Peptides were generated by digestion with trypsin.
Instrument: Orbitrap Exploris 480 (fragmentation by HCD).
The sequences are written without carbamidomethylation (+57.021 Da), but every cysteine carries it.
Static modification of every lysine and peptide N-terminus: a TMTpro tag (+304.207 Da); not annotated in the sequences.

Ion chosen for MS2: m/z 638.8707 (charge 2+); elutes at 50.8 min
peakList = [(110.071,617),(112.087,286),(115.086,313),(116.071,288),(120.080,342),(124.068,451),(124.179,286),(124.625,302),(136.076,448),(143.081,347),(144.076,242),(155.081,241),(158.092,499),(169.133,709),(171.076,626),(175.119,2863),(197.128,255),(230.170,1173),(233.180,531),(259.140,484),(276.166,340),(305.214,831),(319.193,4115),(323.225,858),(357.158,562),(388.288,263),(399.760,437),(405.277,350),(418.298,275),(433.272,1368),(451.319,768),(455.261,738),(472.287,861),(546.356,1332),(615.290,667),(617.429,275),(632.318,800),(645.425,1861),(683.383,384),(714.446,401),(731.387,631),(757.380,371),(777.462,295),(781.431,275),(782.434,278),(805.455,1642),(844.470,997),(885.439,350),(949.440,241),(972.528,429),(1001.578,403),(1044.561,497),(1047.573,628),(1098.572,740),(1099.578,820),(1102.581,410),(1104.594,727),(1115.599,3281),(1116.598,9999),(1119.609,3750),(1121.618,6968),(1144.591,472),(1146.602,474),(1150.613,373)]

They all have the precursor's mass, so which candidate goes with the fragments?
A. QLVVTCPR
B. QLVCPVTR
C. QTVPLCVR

Option B. The counts of b and y ions that match are 7 for A, 11 for B and 3 for C.

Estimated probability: 0.99
Identified fragments: y1 (175.119), b3 (645.425), b4 (805.455), b1 (433.272), b2 (546.356), y7 (844.470), y4 (472.287), whole tag (305.214), y5 (632.318), y4-NH3 (455.261), y5-NH3 (615.290), y6 (731.387), internal-VCP (357.158), y1-NH3 (158.092), y2-NH3 (259.140), b6 (1001.578), a1 (405.277), y2 (276.166), a4 (777.462), imm. R-NH3 (112.087), a3 (617.429)